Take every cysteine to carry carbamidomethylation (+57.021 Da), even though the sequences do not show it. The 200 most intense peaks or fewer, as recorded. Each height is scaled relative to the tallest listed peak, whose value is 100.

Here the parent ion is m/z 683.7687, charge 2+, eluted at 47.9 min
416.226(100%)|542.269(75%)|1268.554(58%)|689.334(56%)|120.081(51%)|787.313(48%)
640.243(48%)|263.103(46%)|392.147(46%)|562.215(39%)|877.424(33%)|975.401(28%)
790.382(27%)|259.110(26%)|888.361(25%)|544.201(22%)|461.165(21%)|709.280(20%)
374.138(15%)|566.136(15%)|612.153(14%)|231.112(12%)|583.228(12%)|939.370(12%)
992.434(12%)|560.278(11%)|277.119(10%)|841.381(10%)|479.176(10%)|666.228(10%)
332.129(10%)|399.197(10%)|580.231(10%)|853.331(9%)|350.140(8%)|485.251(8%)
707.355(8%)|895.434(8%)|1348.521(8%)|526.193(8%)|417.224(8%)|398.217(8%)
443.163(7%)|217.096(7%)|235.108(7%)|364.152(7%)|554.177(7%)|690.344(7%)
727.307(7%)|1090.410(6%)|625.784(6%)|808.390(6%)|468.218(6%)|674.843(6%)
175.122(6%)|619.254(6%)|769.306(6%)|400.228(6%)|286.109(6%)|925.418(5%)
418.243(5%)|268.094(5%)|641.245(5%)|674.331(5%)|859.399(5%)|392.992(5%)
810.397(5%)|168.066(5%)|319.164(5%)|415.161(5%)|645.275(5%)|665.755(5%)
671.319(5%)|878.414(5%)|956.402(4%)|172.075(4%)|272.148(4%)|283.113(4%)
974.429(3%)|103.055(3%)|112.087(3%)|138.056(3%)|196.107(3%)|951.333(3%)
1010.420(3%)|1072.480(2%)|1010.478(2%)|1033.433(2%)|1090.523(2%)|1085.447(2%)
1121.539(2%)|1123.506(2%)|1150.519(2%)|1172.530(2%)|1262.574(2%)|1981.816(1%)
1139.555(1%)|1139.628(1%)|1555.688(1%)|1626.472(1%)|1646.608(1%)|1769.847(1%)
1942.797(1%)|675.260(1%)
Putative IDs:
* (+42.01)-SFDSTFGS(+79.97)PGSR | firm
Chemical formula: C55H80N15O24P
Calculated monoisotopic mass: 1365.5238 Da
Error: -0.7 ppm
Matched intensity: 68%
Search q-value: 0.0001
Precursor neutral mass: 1365.523 Da
Order not shown by the fragments: P9-S11
Assignments: Imm-R-NH3 = 112.087, Imm-F = 120.081, y1 = 175.122, internal FD-CO = 235.108, b2-H2O = 259.110, internal FD = 263.103, b2 = 277.119, a3 = 364.152, b3-H2O = 374.138, b3 = 392.147, y4-H2O = 398.217, y4-NH3 = 399.197, y4 = 416.226, b4-H2O = 461.165, b4 = 479.176, y5-H3PO4 = 485.251, y6-H3PO4 = 542.269, b5-H2O = 562.215, b5 = 580.231, y5 = 583.228, y11++ = 619.254, y6 = 640.243, y6 isotope = 641.245, parent-NH3++ = 675.260, y7-H3PO4 = 689.334, y7-H3PO4 isotope = 690.344, b6-H2O = 709.280, b6 = 727.307, y7-H2O = 769.306, y7 = 787.313, y8-H3PO4 = 790.382, b8-H3PO4 = 853.331, y9-H3PO4 = 877.424, y8 = 888.361, b8 = 951.333, y9 = 975.401, y10-H3PO4 = 992.434, y10 = 1090.410

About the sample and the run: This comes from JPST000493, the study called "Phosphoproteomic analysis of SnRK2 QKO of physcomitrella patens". Conditions of this sample: organism: Physcomitrella patens. enzyme=trypsin. The peptides were measured on TripleTOF 5600.